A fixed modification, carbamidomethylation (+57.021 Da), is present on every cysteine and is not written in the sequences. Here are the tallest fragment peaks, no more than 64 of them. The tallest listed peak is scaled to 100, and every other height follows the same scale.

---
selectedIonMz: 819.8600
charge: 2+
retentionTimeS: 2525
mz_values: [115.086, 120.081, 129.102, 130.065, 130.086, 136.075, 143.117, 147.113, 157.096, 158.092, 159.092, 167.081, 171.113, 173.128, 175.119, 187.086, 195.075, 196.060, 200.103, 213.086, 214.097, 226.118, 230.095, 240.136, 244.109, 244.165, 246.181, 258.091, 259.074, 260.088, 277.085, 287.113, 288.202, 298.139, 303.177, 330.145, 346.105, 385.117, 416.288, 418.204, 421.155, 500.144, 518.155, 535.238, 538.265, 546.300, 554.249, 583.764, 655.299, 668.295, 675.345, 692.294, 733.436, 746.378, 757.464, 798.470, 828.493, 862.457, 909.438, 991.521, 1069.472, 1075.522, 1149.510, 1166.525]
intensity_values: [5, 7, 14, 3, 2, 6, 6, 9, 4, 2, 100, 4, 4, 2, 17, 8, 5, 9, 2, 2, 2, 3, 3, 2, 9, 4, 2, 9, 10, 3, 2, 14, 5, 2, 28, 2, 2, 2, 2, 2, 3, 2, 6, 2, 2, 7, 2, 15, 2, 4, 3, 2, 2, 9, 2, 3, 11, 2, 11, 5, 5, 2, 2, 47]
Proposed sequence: (carb)-GWWPCYAEKDGAR (confident)
Explained intensity: 61% | Organism: Homo sapiens
Fragment ions:
175.119	y1 +R
303.177	y3 +GA
418.204	y4 +D
546.300	y5 +K
675.345	y6 +E
746.378	y7 +A
909.438	y8 +Y
1069.472	y9 +C
535.238	y9(2+)
1166.525	y10 +P
583.764	y10(2+)
287.113	b2 +(carb)-GW
158.092	y1-NH3
668.295	y11-NH3(2+)
230.095	internal PC-CO
258.091	internal PC
421.155	internal PCY
136.075	immonium Y
159.092	immonium W

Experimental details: Species of origin: Homo sapiens. Experimental condition: material: lung tissue; clinical group: lung squamous cell carcinoma tumor; method: label-free LC-MS/MS, Q Exactive, basic reversed-phase fractionation; fraction: bRPLC fraction 09. Digested with trypsin. MS/MS fragmentation: HCD.